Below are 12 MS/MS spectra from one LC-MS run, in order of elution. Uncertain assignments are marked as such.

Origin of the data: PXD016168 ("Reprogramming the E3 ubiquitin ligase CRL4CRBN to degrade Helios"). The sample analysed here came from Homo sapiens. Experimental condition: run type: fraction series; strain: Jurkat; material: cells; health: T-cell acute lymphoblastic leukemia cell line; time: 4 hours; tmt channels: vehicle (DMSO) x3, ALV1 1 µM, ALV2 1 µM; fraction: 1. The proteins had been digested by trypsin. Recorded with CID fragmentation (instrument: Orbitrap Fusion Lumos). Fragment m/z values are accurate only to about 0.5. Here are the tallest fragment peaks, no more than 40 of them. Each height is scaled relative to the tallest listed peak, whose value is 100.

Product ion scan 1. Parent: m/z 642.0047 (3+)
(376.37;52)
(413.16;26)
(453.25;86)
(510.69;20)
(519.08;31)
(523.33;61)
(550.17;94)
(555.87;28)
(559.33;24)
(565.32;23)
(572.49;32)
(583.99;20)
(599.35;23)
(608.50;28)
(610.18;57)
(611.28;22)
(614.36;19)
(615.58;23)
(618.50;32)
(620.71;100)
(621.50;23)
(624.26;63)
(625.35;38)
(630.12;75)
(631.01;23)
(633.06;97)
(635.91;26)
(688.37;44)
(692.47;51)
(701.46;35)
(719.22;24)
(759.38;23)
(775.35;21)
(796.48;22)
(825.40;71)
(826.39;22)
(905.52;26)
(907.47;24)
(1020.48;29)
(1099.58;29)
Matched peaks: y7 759.38 | y10 1099.58 | y10²⁺ 550.17 | b5 825.40 | b7²⁺ 519.08 | b11²⁺ 719.22 | b12²⁺ 775.35 | y11³⁺ or b5²⁺ 413.16 | y5 or b3 559.33 | y6 or b4 688.37 | b5 isotope 826.39
Call: (tmt)-LESEHPDQAQ(deam)AILSR
Confidence: 70%
Lower-ranked matches: (tmt)-LESEHPDQ(deam)AQAILSR (25%)

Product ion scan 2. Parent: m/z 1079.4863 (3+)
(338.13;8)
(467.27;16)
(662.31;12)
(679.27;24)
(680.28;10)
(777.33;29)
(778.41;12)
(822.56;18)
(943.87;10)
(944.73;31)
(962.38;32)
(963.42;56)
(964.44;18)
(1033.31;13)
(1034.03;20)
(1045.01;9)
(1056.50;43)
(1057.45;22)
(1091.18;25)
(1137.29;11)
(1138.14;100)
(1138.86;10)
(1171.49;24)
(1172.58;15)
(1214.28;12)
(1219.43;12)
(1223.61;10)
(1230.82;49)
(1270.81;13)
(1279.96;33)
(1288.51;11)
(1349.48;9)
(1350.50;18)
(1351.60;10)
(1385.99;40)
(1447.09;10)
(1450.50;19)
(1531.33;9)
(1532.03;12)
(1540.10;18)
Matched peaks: y2 338.13 | y3 467.27 | y5 679.27 | y8 1056.50 | y9 1171.49 | y11²⁺ 822.56 | y13²⁺ 943.87 | y15²⁺ 1045.01 | y19²⁺ 1230.82 | y20²⁺ 1288.51 | y23²⁺ 1447.09 | b4 662.31 | b5 777.33 | b7 963.42 | b11 1350.50 | b15²⁺ 1033.31 | b16²⁺ 1091.18 | b19²⁺ 1279.96 | b21²⁺ 1385.99 | b22²⁺ 1450.50 | b23²⁺ 1532.03 | y5 isotope 680.28 | b5 isotope 778.41 | b7 isotope 964.44 | y8 isotope 1057.45 | b11 isotope 1351.60
Call: (tmt)-DTSEN(deam)ADGQSDENK(tmt)DDYTIPDEYR
Confidence: 90%
Lower-ranked matches: nothing close

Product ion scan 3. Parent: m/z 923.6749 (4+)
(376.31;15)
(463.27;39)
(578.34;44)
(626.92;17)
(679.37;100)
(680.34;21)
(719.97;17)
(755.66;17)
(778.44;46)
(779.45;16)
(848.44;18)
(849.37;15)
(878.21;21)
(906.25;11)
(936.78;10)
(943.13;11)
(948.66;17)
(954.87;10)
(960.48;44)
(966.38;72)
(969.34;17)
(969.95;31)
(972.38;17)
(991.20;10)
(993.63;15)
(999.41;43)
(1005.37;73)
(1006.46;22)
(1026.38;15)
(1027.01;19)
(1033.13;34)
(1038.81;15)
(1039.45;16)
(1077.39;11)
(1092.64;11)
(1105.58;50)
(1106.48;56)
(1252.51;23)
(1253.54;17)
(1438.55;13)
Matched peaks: y1 376.31 | y2 463.27 | y3 578.34 | y4 679.37 | y5 778.44 | y15²⁺ 878.21 | y17²⁺ 999.41 | b8 1105.58 | b9 1252.51 | b9²⁺ 626.92 | b11 1438.55 | b11²⁺ 719.97 | b14²⁺ 848.44 | b16²⁺ 969.34 | b17²⁺ 1026.38 | b16-H2O²⁺ 960.48 | y4 isotope 680.34 | y5 isotope 779.45 | b9 isotope 1253.54
Call: (tmt)-TTSEDNEVFGEADANQNN(deam)GTSSQDTAVTDSK(tmt)
Confidence: 50%
Lower-ranked matches: (tmt)-TTSEDNEVFGEADAN(deam)QNNGTSSQDTAVTDSK(tmt) (20%); (tmt)-TTSEDNEVFGEADANQN(deam)NGTSSQDTAVTDSK(tmt) (10%)

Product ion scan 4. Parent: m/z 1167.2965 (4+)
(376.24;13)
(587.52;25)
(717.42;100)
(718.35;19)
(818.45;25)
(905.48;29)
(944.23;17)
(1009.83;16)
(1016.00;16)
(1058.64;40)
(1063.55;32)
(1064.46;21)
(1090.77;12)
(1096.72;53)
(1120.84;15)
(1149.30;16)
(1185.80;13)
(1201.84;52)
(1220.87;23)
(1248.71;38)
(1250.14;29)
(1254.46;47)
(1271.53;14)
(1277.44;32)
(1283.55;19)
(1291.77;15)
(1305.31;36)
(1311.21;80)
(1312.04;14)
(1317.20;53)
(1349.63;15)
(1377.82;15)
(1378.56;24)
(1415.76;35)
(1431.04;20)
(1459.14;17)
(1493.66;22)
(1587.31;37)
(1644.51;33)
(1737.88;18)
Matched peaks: y1 376.24 | y4 717.42 | y5 818.45 | y6 905.48 | y8 1063.55 | y11 1378.56 | y12 1493.66 | y19²⁺ 1149.30 | b16²⁺ 1185.80 | b17²⁺ 1250.14 | b20²⁺ 1415.76 | b20³⁺ 944.23 | b21²⁺ 1459.14 | b22³⁺ 1016.00 | b23²⁺ 1587.31 | b23³⁺ 1058.64 | b24²⁺ 1644.51 | b26²⁺ 1737.88 | b27³⁺ 1201.84 | b28³⁺ 1220.87 | b31³⁺ 1317.20 | b32³⁺ 1349.63 | b34³⁺ 1431.04 | b18-H2O²⁺ 1291.77 | b1 or b6²⁺ 587.52 | y4 isotope 718.35 | y8 isotope 1064.46
Call: (tmt)-K(tmt)DDENIPMETEETHLEETTESQQN(deam)GEEGTSTPEDK(tmt)
Confidence: 95%
Lower-ranked matches: nothing close

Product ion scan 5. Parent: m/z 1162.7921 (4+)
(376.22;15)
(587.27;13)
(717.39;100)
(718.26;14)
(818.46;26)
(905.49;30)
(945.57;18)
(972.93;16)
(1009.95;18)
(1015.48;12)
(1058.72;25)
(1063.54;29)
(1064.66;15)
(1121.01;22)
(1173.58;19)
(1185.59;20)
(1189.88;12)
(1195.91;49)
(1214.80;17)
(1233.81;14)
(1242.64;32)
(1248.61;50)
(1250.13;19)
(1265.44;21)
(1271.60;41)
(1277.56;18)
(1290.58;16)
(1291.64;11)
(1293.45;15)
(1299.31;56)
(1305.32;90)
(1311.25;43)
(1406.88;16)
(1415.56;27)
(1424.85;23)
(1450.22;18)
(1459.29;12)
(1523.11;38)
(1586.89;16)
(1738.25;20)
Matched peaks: y1 376.22 | y4 717.39 | y5 818.46 | y6 905.49 | y8 1063.54 | y29²⁺ 1738.25 | b6 1173.58 | b12²⁺ 945.57 | b15²⁺ 1121.01 | b16²⁺ 1185.59 | b17²⁺ 1250.13 | b20²⁺ 1415.56 | b21²⁺ 1459.29 | b22²⁺ 1523.11 | b23³⁺ 1058.72 | b27³⁺ 1195.91 | b29³⁺ 1248.61 | b31³⁺ 1311.25 | b20-H2O²⁺ 1406.88 | b21-H2O²⁺ 1450.22 | b6²⁺ or b1 587.27 | y4 isotope 718.26
Call: (tmt)-K(tmt)DDENIPMETEETHLEETTESQQN(-nh3)GEEGTSTPEDK(tmt)
Confidence: 65%
Lower-ranked matches: nothing close

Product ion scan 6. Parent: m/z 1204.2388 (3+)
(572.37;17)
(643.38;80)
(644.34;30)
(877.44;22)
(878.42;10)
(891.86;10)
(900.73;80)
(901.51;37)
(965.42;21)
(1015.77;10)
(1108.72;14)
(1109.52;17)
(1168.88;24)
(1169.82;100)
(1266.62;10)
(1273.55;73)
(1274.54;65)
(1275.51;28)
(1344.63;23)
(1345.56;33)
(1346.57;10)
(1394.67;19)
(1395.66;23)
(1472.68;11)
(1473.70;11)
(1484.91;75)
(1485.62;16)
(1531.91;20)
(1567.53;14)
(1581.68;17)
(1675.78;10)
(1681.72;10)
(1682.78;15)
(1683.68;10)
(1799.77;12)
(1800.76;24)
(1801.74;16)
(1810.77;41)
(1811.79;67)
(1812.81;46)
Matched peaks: y8 877.44 | y12 1273.55 | y13 1344.63 | y14 1472.68 | y17 1799.77 | y17²⁺ 900.73 | y18²⁺ 965.42 | y19²⁺ 1015.77 | y21²⁺ 1108.72 | b4 572.37 | b5 643.38 | b11 1266.62 | b12 1394.67 | b15 1681.72 | b16 1810.77 | b21²⁺ 1168.88 | y17-NH3²⁺ or y17-H2O²⁺ 891.86 | b5 isotope 644.34 | y8 isotope 878.42 | y12 isotope 1274.54 | y14 isotope 1473.70
Call: (tmt)-AAEAAPPTQEAQGETEPTEQAPDALEQAADTSR selected as M+1
Confidence: 35%
Lower-ranked matches: (tmt)-AAEAAPPTQEAQ(deam)GETEPTEQAPDALEQAADTSR (20%); (tmt)-AAEAAPPTQEAQGETEPTEQ(deam)APDALEQAADTSR (20%)

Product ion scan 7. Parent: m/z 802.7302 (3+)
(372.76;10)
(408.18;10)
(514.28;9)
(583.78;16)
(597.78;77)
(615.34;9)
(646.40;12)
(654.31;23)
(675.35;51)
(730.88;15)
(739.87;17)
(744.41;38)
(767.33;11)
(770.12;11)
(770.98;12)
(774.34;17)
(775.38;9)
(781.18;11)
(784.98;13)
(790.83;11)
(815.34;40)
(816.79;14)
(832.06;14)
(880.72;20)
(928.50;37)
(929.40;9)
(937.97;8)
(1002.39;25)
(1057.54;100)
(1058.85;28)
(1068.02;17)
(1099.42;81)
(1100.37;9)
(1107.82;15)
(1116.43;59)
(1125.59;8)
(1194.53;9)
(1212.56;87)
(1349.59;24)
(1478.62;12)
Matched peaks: y5 646.40 | y6 774.34 | y9 1099.42 | y10 1212.56 | y11 1349.59 | y11²⁺ 675.35 | y12 1478.62 | y12²⁺ 739.87 | y14²⁺ 832.06 | b3 615.34 | b4 744.41 | b4²⁺ 372.76 | b5 815.34 | b5²⁺ 408.18 | b6 928.50 | b7 1057.54 | b8 1194.53 | b9²⁺ 654.31 | b11²⁺ 767.33 | b12²⁺ 816.79 | b13²⁺ 880.72 | b14²⁺ 937.97 | b16²⁺ 1058.85 | b17²⁺ 1116.43 | y4-H2O 514.28 | y12-H2O²⁺ 730.88 | y8 or b15²⁺ 1002.39 | y6 isotope 775.38 | b6 isotope 929.40 | y9 isotope 1100.37
Call: (tmt)-EQQEAIEHID(-h2o)EVQNEIDR
Confidence: 65%
Lower-ranked matches: (tmt)-EQQEAIEHIDE(-h2o)VQNEIDR (25%)

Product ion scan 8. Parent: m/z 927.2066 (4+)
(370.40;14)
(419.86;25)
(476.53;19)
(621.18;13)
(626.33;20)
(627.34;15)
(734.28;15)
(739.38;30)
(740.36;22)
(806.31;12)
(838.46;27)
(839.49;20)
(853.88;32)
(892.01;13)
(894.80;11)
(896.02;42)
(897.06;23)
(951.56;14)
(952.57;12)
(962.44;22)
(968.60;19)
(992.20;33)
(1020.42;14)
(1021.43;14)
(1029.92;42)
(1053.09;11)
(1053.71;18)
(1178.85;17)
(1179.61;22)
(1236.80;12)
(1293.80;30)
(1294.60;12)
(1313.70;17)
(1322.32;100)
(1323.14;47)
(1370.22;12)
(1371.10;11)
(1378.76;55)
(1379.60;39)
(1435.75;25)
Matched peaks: y5 621.18 | y6 734.28 | y9 1020.42 | y18²⁺ 1029.92 | y21²⁺ 1178.85 | b4 626.33 | b5 739.38 | b5²⁺ 370.40 | b6 838.46 | b6²⁺ 419.86 | b7 951.56 | b21³⁺ 853.88 | b23³⁺ 896.02 | b28³⁺ 1053.09
Call: (tmt)-NNPAIVIIGNNGQIHYDHQN(deam)DGASQALASC(cam)QR
Confidence: 35%
Lower-ranked matches: (tmt)-NNPAIVIIGNN(deam)GQIHYDHQNDGASQALASC(cam)QR (15%); (tmt)-NNPAIVIIGN(deam)NGQIHYDHQNDGASQALASC(cam)QR (10%); (tmt)-NNPAIVIIGNNGQIHYDHQNDGASQ(deam)ALASC(cam)QR (5%)

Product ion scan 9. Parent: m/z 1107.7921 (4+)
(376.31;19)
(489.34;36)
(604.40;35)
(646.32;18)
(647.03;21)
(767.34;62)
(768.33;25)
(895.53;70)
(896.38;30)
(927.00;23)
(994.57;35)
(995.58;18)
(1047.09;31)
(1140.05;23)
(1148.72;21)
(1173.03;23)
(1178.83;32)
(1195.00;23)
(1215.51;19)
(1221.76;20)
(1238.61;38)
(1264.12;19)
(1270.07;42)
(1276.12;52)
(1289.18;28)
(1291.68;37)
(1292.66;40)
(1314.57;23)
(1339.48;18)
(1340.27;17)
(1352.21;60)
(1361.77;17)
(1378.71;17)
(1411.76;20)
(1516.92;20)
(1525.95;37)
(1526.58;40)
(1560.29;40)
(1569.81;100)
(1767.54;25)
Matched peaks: y1 376.31 | y2 489.34 | y3 604.40 | y4 767.34 | y5 895.53 | y6 994.57 | y10 1378.71 | y22²⁺ 1339.48 | b24²⁺ 1215.51 | b30²⁺ 1525.95 | b35²⁺ 1767.54 | y10-NH3 1361.77 | b23-H2O²⁺ 1148.72 | b30-H2O²⁺ 1516.92 | b13²⁺ or y9²⁺ 646.32 | b19²⁺ or y15²⁺ 927.00 | b13 or y9 1291.68 | b31-H2O²⁺ or y27-H2O²⁺ 1560.29 | y4 isotope 768.33 | y5 isotope 896.38 | y6 isotope 995.58
Call: TAQALAQLAAQHSQSGSTTTSSWDM(ox)GSTTQSPSLVQYDLK(tmt)
Confidence: 90%
Lower-ranked matches: nothing close

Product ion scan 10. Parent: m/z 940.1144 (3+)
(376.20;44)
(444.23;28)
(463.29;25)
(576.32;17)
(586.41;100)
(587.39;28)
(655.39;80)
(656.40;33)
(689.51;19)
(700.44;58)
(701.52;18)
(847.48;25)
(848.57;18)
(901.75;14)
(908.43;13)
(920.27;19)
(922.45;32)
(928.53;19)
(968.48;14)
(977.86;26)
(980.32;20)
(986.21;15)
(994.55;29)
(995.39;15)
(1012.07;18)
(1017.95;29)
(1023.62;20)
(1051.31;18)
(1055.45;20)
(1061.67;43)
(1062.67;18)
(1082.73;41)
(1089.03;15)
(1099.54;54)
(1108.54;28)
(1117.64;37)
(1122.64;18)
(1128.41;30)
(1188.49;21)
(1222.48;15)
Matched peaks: y1 376.20 | y3 586.41 | y4 700.44 | y5 847.48 | y17²⁺ 1082.73 | y19²⁺ 1188.49 | b2 444.23 | b4 655.39 | b7 994.55 | b20²⁺ 1222.48 | y3 isotope 587.39 | b4 isotope 656.40 | y4 isotope 701.52 | b7 isotope 995.39
Call: (tmt)-DVPNPNQDDDD(-h2o)DEGFSFNPLK(tmt)
Confidence: 5%
Lower-ranked matches: (tmt)-DVPNPNQDD(-h2o)DDDEGFSFNPLK(tmt) (5%); (tmt)-DVPNPNQDDD(-h2o)DDEGFSFNPLK(tmt) (5%); (tmt)-DVPNPNQD(-h2o)DDDDEGFSFNPLK(tmt) (5%)

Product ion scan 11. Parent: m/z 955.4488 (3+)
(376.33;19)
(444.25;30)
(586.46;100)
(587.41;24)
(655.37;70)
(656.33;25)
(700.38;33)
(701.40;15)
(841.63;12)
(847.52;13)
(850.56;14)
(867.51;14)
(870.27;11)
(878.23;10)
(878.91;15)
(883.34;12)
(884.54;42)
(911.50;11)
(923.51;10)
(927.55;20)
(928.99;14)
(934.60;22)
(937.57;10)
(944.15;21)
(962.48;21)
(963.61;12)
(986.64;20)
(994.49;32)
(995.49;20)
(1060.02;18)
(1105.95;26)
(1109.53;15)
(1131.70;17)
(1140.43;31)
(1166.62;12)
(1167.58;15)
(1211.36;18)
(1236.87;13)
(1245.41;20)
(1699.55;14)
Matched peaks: y1 376.33 | y3 586.46 | y4 700.38 | y5 847.52 | y6 962.48 | y8 1166.62 | y17²⁺ 1105.95 | y19²⁺ 1211.36 | b2 444.25 | b4 655.37 | b7 994.49 | b18²⁺ 1140.43 | b20²⁺ 1245.41 | b14²⁺ or y13²⁺ 878.23 | y7 or b8 1109.53 | y3 isotope 587.41 | b4 isotope 656.33 | y4 isotope 701.40 | y6 isotope 963.61 | b7 isotope 995.49
Call: (tmt)-DVPNPNQDDDDDEGFS(fo)FNPLK(tmt)
Confidence: 85%
Lower-ranked matches: nothing close

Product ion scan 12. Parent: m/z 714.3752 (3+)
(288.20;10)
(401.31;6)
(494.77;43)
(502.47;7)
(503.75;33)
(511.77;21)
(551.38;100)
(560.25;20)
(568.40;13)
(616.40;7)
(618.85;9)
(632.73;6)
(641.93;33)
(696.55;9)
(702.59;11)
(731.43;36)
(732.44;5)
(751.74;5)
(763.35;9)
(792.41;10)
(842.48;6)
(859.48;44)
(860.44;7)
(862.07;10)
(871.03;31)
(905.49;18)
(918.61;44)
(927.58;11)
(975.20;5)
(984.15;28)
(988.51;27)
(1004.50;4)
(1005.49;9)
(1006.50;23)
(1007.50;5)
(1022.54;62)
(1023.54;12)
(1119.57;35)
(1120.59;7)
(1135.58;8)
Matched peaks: y2 288.20 | y3 401.31 | y4 502.47 | y5 616.40 | y6 731.43 | y7 859.48 | y8 1022.54 | y8²⁺ 511.77 | y9 1135.58 | y9²⁺ 568.40 | y10²⁺ 618.85 | b5 792.41 | b6 905.49 | b7 1006.50 | b8 1119.57 | b8²⁺ 560.25 | b9²⁺ 641.93 | b11²⁺ 763.35 | b13²⁺ 871.03 | b14²⁺ 927.58 | b15²⁺ 984.15 | y7-NH3 842.48 | y8-H2O 1004.50 | y8-NH3 1005.49 | b7-H2O 988.51 | b8-H2O²⁺ 551.38 | b13-H2O²⁺ 862.07 | b14-H2O²⁺ 918.61 | b15-H2O²⁺ 975.20 | y6 isotope 732.44 | y7 isotope 860.44 | b7 isotope 1007.50 | y8 isotope 1023.54 | b8 isotope 1120.59
Call: (tmt)-FQDGDLTLYQS(fo)NTILR
Confidence: 90%
Lower-ranked matches: nothing close